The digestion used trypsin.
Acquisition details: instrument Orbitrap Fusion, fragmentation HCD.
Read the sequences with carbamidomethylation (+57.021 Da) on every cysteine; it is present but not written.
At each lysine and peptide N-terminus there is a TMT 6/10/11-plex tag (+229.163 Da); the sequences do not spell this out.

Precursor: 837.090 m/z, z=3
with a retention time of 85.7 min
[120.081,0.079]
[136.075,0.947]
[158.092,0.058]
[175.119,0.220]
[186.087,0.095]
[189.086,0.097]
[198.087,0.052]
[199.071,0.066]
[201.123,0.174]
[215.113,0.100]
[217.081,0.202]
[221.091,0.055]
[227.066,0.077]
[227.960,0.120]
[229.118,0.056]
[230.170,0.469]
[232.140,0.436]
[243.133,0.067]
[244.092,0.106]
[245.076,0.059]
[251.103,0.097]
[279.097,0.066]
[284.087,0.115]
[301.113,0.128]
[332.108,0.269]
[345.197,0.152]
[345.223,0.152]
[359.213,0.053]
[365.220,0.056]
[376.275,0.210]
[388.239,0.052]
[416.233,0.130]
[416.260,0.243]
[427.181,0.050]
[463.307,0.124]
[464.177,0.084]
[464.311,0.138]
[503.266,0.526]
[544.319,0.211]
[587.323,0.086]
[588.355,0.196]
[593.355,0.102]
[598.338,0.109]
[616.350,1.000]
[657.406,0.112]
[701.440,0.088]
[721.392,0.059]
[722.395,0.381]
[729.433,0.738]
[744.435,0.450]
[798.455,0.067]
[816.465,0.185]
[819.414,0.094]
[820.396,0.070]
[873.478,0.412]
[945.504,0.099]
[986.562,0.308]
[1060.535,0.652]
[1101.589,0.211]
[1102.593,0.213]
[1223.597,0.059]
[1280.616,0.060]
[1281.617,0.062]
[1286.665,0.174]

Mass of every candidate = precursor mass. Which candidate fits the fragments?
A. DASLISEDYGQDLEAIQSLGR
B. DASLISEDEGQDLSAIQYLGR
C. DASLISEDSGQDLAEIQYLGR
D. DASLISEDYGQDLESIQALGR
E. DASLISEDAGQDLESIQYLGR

Final answer: D, DASLISEDYGQDLESIQALGR. Per candidate, the matched b and y ions number 18 for A, 11 for B, 11 for C, 21 for D and 11 for E.

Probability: 0.99
Fragment ions: 136.075 [imm. Y]; 158.092 [y1-NH3+]; 175.119 [y1+]; 186.087 [internal GQ]; 189.086 [internal SE-CO]; 199.071 [internal SE-H2O]; 201.123 [internal SL]; 215.113 [y2-NH3+]; 217.081 [internal SE]; 221.091 [internal YG]; 227.066 [internal ED-H2O]; 229.118 [internal DL]; 230.170 [tag ion]; 232.140 [y2+]; 243.133 [internal LE]; 244.092 [internal QD]; 245.076 [internal ED]; 251.103 [internal DY-CO]; 279.097 [internal DY]; 301.113 [internal GQD]; 332.108 [internal SED]; 345.197 [b1+]; 345.223 [y3+]; 388.239 [a2+]; 416.233 [b2+]; 416.260 [y4+]; 464.177 [internal DYGQ]; 503.266 [b3+]; 544.319 [y5+]; 588.355 [a4+]; 598.338 [b4-H2O+]; 616.350 [b4+]; 657.406 [y6+]; 701.440 [a5+]; 729.433 [b5+]; 744.435 [y7+]; 798.455 [b6-H2O+]; 816.465 [b6+]; 873.478 [y8+]; 945.504 [b7+]; 986.562 [y9+]; 1060.535 [b8+]; 1101.589 [y10+]; 1102.593 [y10+ M+1]; 1223.597 [b9+]; 1280.616 [b10+]; 1281.617 [b10+ M+1]; 1286.665 [y12+]